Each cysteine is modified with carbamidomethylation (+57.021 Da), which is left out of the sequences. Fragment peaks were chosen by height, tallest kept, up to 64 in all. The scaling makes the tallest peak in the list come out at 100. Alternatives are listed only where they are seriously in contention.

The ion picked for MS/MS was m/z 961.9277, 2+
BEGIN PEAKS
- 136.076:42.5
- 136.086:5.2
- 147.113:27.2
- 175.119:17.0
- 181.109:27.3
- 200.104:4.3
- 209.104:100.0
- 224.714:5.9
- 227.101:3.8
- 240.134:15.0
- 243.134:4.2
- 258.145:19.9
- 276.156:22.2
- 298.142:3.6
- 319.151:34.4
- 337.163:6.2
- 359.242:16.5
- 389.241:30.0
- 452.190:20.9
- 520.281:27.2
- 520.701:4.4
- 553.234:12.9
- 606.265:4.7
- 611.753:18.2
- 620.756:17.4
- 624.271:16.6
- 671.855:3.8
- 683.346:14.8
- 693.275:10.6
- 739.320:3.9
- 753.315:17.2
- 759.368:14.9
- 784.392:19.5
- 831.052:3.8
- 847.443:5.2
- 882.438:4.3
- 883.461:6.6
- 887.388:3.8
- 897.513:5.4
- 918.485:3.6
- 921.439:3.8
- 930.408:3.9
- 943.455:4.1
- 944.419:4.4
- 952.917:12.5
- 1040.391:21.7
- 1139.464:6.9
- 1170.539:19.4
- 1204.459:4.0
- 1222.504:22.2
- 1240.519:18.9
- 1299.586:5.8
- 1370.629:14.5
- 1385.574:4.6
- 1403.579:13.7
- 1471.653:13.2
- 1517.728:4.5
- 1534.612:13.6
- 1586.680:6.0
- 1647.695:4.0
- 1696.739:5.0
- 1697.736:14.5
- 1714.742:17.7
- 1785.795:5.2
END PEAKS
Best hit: HAQDTAEGDDVTYMLEK
Chance of being right: 99%
Monoisotopic mass: 1921.8364 Da
Precursor mass error: +2.3 ppm
Share of listed intensity explained: 84%
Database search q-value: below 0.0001
Source protein: CTTNBP2 N-terminal-like protein (Cttnbp2nl, Q99LJ0)
Residues: 122-138
Peak labels: 136.076: immonium Y, 147.113: y1, 181.109: a2, 200.104: int(AQ), 209.104: b2, 243.134: int(LE), 258.145: y2-H2O, 276.156: y2, 319.151: b3-H2O, 337.163: b3, 389.241: y3, 452.190: b4, 520.281: y4, 520.701: b10^2, 553.234: b5, 606.265: b6-H2O, 611.753: b12-H2O^2, 620.756: b12^2, 624.271: b6, 683.346: y5, 693.275: b13-H2O^2, 753.315: b7, 784.392: y6, 883.461: y7, 952.917: prec-H2O^2, 1040.391: b10, 1139.464: b11, 1170.539: y10, 1222.504: b12-H2O, 1240.519: b12, 1299.586: y11, 1370.629: y12, 1385.574: b13-H2O, 1403.579: b13, 1471.653: y13, 1534.612: b14, 1586.680: y14, 1647.695: b15, 1696.739: y15-H2O, 1697.736: y15-NH3, 1714.742: y15, 1785.795: y16

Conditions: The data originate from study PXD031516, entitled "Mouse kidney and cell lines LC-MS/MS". The sample was obtained from Mus musculus. Conditions of this sample: genotype: wild type. enzyme=trypsin. Fragmentation: HCD.